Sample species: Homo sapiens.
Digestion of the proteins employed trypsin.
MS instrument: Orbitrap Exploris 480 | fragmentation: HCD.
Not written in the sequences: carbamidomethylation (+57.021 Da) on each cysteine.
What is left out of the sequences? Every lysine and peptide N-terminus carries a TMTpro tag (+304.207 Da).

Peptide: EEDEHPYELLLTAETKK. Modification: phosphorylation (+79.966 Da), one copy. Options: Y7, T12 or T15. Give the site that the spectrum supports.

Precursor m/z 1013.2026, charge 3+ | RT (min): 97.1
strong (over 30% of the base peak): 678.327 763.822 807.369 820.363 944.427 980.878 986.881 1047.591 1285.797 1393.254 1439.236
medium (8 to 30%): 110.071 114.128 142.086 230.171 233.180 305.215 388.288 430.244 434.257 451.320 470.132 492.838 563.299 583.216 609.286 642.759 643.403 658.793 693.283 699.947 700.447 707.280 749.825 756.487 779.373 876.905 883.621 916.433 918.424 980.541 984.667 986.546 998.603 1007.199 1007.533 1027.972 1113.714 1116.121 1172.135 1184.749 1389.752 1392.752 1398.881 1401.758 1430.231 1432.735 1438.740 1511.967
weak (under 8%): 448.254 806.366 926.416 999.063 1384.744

The modification lies on Y7, hence EEDEHPY(ph)ELLLTAETKK. Placement on Y7 fits b9^2 at 763.822, b10^2 at 820.363 and y6 at 1285.797; placement on T12 does not. Judged by b9^2 at 763.822, b10^2 at 820.363 and y6 at 1285.797, the fit is to Y7 and not to T15.

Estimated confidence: very strong, 99%
Assignments:
m/z 451.320: y1
m/z 883.621: y2
m/z 984.667: y3
m/z 492.838: y3^2
m/z 1113.714: y4
m/z 1184.749: y5
m/z 1285.797: y6
m/z 643.403: y6^2
m/z 1398.881: y7
m/z 699.947: y7^2
m/z 1511.967: y8
m/z 756.487: y8^2
m/z 999.063: y11^2
m/z 1047.591: y12^2
m/z 1116.121: y13^2
m/z 434.257: b1
m/z 563.299: b2
m/z 678.327: b3
m/z 807.369: b4
m/z 944.427: b5
m/z 642.759: b7^2
m/z 707.280: b8^2
m/z 763.822: b9^2
m/z 820.363: b10^2
m/z 876.905: b11^2
m/z 1172.135: y14-NH3^2
m/z 926.416: b5-H2O
m/z 918.424: b12-H2O^2
m/z 779.373: a4
m/z 916.433: a5
m/z 980.541: p-H3PO4^3
m/z 1007.199: p-H2O^3
m/z 1007.533: p-NH3^3
m/z 470.132: PY(ph)E internal
m/z 583.216: PY(ph)EL internal
m/z 110.071: immonium H
m/z 305.215: whole tag
m/z 700.447: y7^2+i